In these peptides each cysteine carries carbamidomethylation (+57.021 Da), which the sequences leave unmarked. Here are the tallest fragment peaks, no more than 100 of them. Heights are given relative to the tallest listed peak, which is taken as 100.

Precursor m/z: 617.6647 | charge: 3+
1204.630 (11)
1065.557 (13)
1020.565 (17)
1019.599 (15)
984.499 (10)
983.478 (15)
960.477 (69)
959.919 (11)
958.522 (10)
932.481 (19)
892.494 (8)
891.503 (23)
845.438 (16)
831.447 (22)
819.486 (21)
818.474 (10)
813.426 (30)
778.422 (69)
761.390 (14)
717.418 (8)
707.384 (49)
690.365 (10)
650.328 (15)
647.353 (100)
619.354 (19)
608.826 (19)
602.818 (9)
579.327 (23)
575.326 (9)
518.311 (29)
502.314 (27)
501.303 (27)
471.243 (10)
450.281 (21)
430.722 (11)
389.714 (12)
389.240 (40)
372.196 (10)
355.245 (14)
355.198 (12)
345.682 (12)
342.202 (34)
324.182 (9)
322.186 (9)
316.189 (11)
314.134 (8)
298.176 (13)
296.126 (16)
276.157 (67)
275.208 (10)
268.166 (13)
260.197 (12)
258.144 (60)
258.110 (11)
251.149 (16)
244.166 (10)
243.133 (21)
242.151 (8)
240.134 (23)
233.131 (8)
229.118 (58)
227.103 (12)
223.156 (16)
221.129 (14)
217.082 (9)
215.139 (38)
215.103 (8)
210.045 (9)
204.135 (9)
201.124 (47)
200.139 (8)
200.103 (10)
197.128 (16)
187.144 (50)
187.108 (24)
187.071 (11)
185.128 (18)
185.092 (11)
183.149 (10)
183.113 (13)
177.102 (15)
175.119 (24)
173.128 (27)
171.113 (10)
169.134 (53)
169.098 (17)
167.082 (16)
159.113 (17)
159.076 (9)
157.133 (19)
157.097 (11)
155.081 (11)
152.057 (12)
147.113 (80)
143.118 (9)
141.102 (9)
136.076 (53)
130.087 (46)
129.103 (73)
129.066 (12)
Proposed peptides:
1. RVVYEPSELAQEFRK [confident, 99%]
Mods: none
Formula: C83H131N23O25
Theoretical neutral mass: 1849.9686 Da
Precursor error: +2.0 ppm
Source protein: NADH dehydrogenase [ubiquinone] iron-sulfur protein 3, mitochondrial (nuo-2, Q86NC2)
Residues: 215-229
Protein's organism: Caenorhabditis elegans
Measured neutral mass: 1849.972 Da
Annotation: 647.353 = b5, 147.113 = y1, 129.103 = y1-H2O, 778.422 = y6, 960.477 = b8, 136.076 = immonium Y, 707.384 = y5, 130.087 = y1-NH3, 813.426 = b7-H2O, 518.311 = b4, 891.503 = y7, 579.327 = y4, 831.447 = b7, 450.281 = y3, 932.481 = a8, 619.354 = a5, 1020.565 = y8, 251.149 = b4-NH3++, 296.126 = int. EPS-H2O, 761.390 = y6-NH3, 355.245 = b3, 345.682 = y5-NH3++, 389.714 = y6++, 1204.630 = y10, 690.365 = y5-NH3, 602.818 = y10++, 324.182 = b5++, 314.134 = int. EPS

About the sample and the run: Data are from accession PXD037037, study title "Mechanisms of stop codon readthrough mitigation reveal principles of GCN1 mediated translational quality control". The study covers Caenorhabditis elegans and Homo sapiens. The sample was digested using trypsin. Setup: Q Exactive HF, HCD.